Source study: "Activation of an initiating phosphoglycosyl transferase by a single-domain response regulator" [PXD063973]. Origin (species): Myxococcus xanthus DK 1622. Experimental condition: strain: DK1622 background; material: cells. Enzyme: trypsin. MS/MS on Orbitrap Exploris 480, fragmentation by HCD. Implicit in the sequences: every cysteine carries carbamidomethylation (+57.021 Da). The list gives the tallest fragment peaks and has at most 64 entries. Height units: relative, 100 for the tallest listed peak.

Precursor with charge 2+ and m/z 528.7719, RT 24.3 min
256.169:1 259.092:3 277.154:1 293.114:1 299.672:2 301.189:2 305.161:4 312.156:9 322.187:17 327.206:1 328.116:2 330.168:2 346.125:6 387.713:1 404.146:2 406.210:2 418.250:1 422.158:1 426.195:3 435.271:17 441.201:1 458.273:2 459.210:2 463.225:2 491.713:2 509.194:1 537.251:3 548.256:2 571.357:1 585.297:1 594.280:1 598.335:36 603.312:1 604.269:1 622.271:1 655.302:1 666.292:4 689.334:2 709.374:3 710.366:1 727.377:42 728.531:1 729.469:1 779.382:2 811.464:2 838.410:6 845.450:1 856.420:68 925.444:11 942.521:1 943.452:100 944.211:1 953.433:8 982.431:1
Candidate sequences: {"LSEEYLFR": 0.99}
Modifications: none | Calculated mass: 1055.5288 Da | Error: +0.5 ppm | Matched intensity: 86% | Bond coverage: 6 of 7 | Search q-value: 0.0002 | Source protein: Oxidoreductase, aldo/keto reductase family (MXAN_7043, Q1CWR7) | Location: 250-257 | Taxon: Myxococcus xanthus | Specificity: one end was not made by the enzyme | Order taken from the database: F7-R8
Peaks accounted for: 259.092 int EE, 277.154 int YL, 293.114 int EY, 299.672 y4(2+), 305.161 y2-NH3, 312.156 b3-H2O, 322.187 y2, 328.116 int SEE-H2O, 330.168 b3, 346.125 int SEE, 404.146 int EEY-H2O, 422.158 int EEY, 435.271 y3, 441.201 b4-H2O, 459.210 b4, 463.225 y7-H2O(2+), 594.280 a5, 598.335 y4, 622.271 b5, 709.374 y5-H2O, 727.377 y5, 838.410 y6-H2O, 856.420 y6, 925.444 y7-H2O, 943.452 y7